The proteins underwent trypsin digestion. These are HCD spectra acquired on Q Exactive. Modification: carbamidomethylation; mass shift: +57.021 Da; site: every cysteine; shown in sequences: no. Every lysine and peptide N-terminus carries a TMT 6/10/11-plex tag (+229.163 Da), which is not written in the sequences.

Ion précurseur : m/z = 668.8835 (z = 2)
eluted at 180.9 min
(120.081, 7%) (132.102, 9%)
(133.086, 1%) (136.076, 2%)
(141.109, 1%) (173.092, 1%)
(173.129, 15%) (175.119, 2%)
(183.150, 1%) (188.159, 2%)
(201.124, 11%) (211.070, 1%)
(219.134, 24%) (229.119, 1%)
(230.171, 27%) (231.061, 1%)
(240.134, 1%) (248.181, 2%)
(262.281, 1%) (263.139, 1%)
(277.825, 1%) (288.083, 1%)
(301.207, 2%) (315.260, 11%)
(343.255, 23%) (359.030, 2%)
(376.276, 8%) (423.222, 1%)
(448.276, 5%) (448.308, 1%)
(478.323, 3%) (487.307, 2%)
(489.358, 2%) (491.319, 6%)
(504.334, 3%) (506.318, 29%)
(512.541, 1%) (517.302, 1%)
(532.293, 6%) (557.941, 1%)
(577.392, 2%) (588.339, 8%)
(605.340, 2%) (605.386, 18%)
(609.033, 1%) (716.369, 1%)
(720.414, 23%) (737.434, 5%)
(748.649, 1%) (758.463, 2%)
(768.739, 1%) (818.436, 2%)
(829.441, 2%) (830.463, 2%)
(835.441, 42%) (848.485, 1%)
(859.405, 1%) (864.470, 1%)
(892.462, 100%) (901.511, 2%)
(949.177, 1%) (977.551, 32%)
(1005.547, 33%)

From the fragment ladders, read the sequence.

The precursor ion (m/z 668.8835, charge 2+) has a neutral mass of 1335.752 Da.

b series | from N-terminus | start H+ (1.007):
b1 343.255: +342.248 = L/I with the terminal +229.16
b2 506.318: +163.063 = Y
b3 605.386: +99.068 = V
b4 720.414: +115.028 = D
b5 835.441: +115.027 = D
b6 892.462: +57.021 = G
b7 1005.547: +113.085 = L/I
End of the b ladder to MH+ - H2O: 313.20 = a stretch of undetermined residues

The steps fix LYVDDGL[gap 313.20], where a mass stands for residues that they leave open. L = Leu or Ile.

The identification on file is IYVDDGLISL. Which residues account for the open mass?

313.20: ISL, 313.200 by calculation
The whole peptide comes to 1335.749 Da, against 1335.752 measured.

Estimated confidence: high, 99%
Explained peaks: y_1 (132.102), y_2 (219.134), b_1 (343.255), b_2 (506.318), b_3 (605.386), b_4 (720.414), b_5 (835.441), b_6 (892.462), b_7 (1005.547), y_2-H2O (201.124), a_1 (315.260), a_2 (478.323), a_3 (577.392), a_6 (864.470), a_7 (977.551), internal DD (231.061), internal YV (263.139), internal DDG (288.083), imm(Y) (136.076), whole tag (230.171)